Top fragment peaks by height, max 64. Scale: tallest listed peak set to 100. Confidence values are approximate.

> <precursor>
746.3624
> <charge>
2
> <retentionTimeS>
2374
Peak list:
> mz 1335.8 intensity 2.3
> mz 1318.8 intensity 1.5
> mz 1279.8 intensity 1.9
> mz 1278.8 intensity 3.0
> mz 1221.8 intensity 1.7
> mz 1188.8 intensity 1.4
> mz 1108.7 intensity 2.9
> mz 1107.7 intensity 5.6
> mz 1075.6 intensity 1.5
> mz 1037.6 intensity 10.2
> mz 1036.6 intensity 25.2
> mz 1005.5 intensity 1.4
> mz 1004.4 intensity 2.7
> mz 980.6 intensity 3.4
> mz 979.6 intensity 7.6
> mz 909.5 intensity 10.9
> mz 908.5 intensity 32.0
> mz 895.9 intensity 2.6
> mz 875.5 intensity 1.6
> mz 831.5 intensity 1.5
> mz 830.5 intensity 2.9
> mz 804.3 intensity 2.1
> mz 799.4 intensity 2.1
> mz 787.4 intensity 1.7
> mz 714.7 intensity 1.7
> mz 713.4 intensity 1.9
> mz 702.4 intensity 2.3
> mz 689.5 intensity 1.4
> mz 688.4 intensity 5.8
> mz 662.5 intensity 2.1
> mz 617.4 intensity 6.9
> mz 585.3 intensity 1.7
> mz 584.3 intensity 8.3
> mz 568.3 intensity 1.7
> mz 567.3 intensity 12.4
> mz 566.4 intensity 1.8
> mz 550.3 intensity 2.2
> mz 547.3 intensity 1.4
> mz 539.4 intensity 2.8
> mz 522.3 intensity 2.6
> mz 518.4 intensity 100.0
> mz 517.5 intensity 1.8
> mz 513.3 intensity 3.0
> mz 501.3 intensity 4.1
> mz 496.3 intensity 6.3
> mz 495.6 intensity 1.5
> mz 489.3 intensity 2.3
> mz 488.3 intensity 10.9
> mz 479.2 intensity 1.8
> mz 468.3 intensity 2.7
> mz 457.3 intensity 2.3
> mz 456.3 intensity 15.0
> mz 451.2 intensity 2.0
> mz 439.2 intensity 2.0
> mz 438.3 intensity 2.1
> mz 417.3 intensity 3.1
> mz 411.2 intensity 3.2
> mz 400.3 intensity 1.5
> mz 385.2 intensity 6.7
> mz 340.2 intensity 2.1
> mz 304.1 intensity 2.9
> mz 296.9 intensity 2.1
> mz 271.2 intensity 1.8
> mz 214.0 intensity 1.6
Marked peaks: 304.1: y2, 417.3: y3, 488.3: y4, 617.4: y5, 688.4: y6, 908.5: y8, 979.6: y9, 1036.6: y10, 518.4: y10 2+, 1107.7: y11, 1278.8: y13, 1335.8: y14, 271.2: b3, 385.2: b4, 456.3: b5, 513.3: b6, 584.3: b7, 804.3: b9, 1004.4: b11, 438.3: b5-H2O, 496.3: b6-NH3, 567.3: b7-NH3, 457.3: b5 M+1, 489.3: y4 M+1, 568.3: b7-NH3 M+1, 585.3: b7 M+1, 689.5: y6 M+1, 909.5: y8 M+1, 980.6: y9 M+1, 1005.5: b11 M+1, 1037.6: y10 M+1, 1108.7: y11 M+1, 1279.8: y13 M+1
Possible peptides: {"[+57.0215]-VGGNAGAYGAEALER": "80%", "anything else": "20%"}
Precursor neutral mass: 1490.710 Da

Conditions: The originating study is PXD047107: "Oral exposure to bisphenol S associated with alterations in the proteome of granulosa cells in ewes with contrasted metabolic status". The sample was prepared from Ovis aries. Sample details: strain: Ile-de-France; material: granulosa cells from preovulatory follicles; fraction: gel band 3. The peptides come from proteins digested with trypsin. Acquired on LTQ Orbitrap Velos. Fragment tolerance: 0.5 m/z.